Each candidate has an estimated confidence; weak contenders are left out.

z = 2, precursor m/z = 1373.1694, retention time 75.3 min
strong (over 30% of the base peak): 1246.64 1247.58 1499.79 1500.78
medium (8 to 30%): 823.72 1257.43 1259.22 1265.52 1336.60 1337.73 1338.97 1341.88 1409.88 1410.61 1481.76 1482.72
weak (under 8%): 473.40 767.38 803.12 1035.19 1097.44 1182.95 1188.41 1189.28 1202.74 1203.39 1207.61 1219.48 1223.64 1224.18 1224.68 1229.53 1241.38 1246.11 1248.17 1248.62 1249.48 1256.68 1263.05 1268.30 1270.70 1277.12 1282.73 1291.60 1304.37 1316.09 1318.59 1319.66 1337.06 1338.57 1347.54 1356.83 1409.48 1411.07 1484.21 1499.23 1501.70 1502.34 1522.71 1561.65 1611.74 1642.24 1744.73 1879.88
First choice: VAGNGPLGEAEDLLYPGGSFDPLGLATD (uncertain)
Precursor neutral mass: 2744.324 Da
Marked peaks: 1246.64 -> y13, 1499.79 -> b15, 1247.58 -> y13 13C, 1500.78 -> b15 13C, 1409.88 -> y14, 1336.60 -> b14, 1481.76 -> b15-H2O, 1318.59 -> b14-H2O, 1223.64 -> b13, 767.38 -> a9, 1522.71 -> y15, 1879.88 -> y18

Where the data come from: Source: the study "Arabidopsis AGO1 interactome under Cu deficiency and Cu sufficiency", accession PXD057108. Organism of origin: Arabidopsis thaliana. Conditions of this sample: strain: Col-0; material: seedlings; time: 12 days growth; extract: Strep-Tactin affinity purification of TST-AGO1 complexes. Cleaved with trypsin. The instrument in this experiment was Orbitrap Fusion; ions were fragmented by CID. MS2 resolution: low (0.5 m/z tolerance).